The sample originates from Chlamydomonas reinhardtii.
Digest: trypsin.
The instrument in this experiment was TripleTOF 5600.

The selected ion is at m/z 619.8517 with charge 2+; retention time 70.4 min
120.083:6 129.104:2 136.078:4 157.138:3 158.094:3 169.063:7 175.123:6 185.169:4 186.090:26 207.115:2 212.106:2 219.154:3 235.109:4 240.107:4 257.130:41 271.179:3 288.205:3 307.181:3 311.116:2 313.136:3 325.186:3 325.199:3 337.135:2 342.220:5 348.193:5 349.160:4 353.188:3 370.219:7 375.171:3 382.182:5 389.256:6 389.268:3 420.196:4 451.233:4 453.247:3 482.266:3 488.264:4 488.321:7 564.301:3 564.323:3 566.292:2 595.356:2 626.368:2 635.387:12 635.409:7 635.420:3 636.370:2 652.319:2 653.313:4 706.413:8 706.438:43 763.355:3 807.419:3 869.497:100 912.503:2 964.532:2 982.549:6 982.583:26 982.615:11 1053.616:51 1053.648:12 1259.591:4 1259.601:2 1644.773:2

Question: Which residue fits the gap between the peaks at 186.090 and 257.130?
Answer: A difference of 71.040 is observed; it matches alanine (A), residue mass 71.037.

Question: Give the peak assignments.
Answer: y1 +R = 175.123, y2 +L = 288.205, y3 +T = 389.256, y4 +V = 488.321, y5 +F = 635.387, y6 +A = 706.413, y7 +Y = 869.497, y8 +I = 982.583, y9 +A = 1053.616, b2 +GQ = 186.090, b3 +A = 257.130, y2-NH3 = 271.179, b2-NH3 = 169.063, b4-NH3 = 353.188, a2 = 158.094, int. YA-CO = 207.115, int. YA = 235.109, int. AIY = 348.193, int. YAF = 382.182, Imm-F = 120.083, Imm-Y = 136.078

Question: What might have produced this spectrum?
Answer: GQAIYAFVTLR
Estimated confidence: 0.99

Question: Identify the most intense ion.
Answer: The peak at m/z 869.497 is assigned to y7, which represents the last 7 residues (YAFVTLR), charge 1+.